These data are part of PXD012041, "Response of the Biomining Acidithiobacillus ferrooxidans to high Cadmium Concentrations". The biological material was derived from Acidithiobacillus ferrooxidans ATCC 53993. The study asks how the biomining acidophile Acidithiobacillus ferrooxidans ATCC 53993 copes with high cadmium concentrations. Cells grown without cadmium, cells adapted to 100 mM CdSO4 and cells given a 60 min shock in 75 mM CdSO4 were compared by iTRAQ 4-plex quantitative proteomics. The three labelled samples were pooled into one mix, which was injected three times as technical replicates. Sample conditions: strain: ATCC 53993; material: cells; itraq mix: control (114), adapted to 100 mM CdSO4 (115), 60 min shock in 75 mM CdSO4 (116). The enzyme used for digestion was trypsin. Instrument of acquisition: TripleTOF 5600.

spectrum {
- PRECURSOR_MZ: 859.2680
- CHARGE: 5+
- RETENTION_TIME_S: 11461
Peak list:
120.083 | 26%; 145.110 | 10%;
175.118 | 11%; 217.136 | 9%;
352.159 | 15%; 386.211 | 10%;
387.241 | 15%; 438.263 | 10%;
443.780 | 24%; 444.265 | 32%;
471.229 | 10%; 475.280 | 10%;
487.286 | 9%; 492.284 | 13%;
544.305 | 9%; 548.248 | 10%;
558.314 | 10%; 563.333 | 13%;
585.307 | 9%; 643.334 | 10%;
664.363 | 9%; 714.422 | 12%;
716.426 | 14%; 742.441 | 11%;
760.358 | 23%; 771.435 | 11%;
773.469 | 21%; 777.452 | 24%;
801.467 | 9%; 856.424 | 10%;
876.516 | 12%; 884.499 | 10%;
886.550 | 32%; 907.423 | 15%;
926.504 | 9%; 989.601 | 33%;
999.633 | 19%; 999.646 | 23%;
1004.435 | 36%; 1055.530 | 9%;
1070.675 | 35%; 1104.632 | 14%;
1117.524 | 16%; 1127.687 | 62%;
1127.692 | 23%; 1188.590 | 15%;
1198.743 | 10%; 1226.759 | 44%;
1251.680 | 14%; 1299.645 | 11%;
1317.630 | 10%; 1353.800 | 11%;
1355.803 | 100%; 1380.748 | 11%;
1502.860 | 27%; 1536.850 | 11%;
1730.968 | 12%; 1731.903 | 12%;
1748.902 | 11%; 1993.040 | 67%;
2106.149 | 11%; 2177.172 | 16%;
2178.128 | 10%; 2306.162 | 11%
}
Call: [+144.1021]-LADK[+144.1021]GIIAGVEFVEANAEALPFPDREFDLVTLAFGIR [0.65]; alternatively [+144.1021]-LADK[+144.1021]GIIAGVEFVEANAEALPFPDREFDIVTLAFGIR [0.30]
The sequence fits with Ile and with Leu.
Precursor neutral mass: 4291.304 Da
Fragment assignments for the leading candidate:
mz,ion
120.083,immonium F
175.118,y1
387.241,b5 2+
443.780,b6 2+
444.265,b3
492.284,y4
544.305,y10-NH3 2+
563.333,y5
773.469,b5
777.452,y7
801.467,b13 2+
876.516,y8
886.550,b6
989.601,y9
999.646,b7
1070.675,b8
1104.632,y10
1127.692,b9
1226.759,b10
1251.680,y11
1355.803,b11
1380.748,y12
1502.860,b12
1536.850,y13
1730.968,b14
1731.903,y15-NH3
1748.902,y15
1993.040,y17
2106.149,y18
2177.172,y19
2306.162,y20